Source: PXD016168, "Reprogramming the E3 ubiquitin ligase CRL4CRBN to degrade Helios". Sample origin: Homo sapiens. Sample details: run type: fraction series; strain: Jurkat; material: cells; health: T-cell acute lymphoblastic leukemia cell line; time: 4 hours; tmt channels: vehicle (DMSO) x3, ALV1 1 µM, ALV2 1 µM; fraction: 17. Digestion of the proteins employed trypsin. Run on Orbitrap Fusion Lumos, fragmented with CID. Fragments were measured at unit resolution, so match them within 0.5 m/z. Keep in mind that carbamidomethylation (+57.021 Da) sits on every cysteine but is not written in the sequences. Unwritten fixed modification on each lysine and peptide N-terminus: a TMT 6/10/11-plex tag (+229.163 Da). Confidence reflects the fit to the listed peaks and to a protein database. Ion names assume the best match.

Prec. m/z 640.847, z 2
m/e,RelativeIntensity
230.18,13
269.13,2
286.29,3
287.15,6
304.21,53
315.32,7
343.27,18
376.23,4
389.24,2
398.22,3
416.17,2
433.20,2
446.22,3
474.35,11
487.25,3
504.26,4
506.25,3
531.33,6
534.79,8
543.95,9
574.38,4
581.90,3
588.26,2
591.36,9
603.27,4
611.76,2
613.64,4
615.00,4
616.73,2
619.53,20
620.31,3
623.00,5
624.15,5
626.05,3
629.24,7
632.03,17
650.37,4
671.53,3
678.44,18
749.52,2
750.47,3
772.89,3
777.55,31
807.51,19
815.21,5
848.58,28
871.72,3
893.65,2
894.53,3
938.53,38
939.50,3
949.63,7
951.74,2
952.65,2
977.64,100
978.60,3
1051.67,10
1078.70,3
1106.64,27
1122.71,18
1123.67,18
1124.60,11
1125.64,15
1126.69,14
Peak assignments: 286.29 (y2-H2O); 287.15 (y2-NH3); 304.21 (y2); 315.32 (a1); 343.27 (b1); 416.17 (y3-NH3); 433.20 (y3); 474.35 (b2); 487.25 (y4-NH3); 504.26 (y4); 531.33 (b3); 632.03 (p-H2O^2); 678.44 (b4); 749.52 (a5); 750.47 (y6); 777.55 (b5); 807.51 (y7); 848.58 (b6); 938.53 (y8); 939.50 (y8 M+1); 949.63 (a7); 977.64 (b7); 978.60 (b7 M+1); 1106.64 (b8)
What it could be:
  LMGFVAEER 0.99
Matched intensity: 63%; Bonds covered: 8 of 8; Measured neutral mass: 1279.679 Da; Stretches of unproven order: none